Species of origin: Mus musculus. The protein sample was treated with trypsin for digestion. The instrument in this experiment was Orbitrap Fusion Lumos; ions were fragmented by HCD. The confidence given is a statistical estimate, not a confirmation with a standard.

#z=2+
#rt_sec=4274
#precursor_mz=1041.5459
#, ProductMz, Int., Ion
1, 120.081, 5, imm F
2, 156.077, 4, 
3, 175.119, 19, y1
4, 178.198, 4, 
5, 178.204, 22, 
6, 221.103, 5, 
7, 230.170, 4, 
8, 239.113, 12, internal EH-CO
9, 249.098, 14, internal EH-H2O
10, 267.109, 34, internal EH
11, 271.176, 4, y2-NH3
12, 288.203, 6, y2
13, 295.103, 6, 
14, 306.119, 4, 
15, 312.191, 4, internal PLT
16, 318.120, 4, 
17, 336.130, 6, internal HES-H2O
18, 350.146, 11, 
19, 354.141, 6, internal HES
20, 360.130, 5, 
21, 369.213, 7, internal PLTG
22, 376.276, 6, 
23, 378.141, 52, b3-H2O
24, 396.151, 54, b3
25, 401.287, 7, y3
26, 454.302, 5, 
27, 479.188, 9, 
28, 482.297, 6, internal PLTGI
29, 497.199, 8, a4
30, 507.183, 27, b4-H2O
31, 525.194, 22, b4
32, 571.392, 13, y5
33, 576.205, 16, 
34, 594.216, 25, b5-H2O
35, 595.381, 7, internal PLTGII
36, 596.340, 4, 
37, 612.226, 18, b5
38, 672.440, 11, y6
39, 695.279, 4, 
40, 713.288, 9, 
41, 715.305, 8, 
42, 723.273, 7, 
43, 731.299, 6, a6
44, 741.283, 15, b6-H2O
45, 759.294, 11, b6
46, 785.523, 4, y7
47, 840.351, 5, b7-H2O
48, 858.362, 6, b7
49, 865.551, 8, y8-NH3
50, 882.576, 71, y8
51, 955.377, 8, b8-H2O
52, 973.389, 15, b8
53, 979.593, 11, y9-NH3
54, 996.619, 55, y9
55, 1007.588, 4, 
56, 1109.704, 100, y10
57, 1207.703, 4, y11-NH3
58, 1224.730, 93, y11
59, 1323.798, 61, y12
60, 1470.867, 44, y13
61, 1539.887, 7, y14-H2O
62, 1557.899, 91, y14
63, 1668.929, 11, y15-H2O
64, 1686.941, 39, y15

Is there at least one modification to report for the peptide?
None.

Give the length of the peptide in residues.
It has 18 residues.

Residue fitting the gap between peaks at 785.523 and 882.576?
Observed 97.053, residue mass 97.053, matched to proline (P).

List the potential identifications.
1. EEHESFVDINPLTGIILR | very high, 99%

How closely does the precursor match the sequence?
The theoretical value, m/z 1041.5469, yields a relative error of -1.0 ppm.

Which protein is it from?
Lysosome membrane protein 2 (Scarb2, O35114), residues 361 to 378.

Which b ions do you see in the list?
b3, b4, b5, b6, b7 and b8.

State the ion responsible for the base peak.
m/z 1109.704 = y10; the last 10 residues (INPLTGIILR), charge 1+.